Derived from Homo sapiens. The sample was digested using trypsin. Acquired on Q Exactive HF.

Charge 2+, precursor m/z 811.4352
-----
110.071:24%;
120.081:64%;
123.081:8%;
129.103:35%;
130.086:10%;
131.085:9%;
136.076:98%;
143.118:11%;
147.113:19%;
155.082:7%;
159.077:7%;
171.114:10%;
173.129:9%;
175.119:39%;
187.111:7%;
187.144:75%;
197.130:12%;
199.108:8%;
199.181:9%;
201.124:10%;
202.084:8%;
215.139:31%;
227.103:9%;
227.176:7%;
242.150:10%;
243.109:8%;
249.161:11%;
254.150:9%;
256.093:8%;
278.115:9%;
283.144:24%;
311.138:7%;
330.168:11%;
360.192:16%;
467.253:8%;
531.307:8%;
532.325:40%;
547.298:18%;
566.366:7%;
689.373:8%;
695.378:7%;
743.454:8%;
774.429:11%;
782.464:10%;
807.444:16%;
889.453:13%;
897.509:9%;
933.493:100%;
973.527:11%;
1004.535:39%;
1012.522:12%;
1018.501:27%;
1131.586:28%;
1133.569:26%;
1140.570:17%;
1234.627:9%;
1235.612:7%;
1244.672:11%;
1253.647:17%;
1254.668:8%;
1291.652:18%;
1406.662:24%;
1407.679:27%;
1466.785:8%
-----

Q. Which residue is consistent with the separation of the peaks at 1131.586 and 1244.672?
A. The gap is 113.086, which matches leucine or isoleucine (L/I), residue mass 113.084.

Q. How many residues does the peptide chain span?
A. 13 residues long.

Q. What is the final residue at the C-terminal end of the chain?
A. Arginine (R).

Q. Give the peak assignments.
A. y1 +R 175.119, y4 +PQF 547.298, y6 +NL 774.429, y7 +D 889.453, y8 +E 1018.501, y9 +L 1131.586, y10 +L 1244.672, b2 +IT 215.139, b2-H2O 197.130, b3-H2O 360.192, a2 187.144, imm. F 120.081, imm. Y 136.076

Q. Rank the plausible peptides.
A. ITYLLEDNLPQFR (near certain, 99%)

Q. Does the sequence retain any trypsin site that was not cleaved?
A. No.

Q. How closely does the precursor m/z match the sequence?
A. The mass error is +2.9 ppm, as the calculated m/z is 811.4329.

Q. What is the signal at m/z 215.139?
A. m/z 215.139 is assigned as b2, that is, the first 2 residues (IT), charge 1+.

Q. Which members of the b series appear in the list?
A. b2.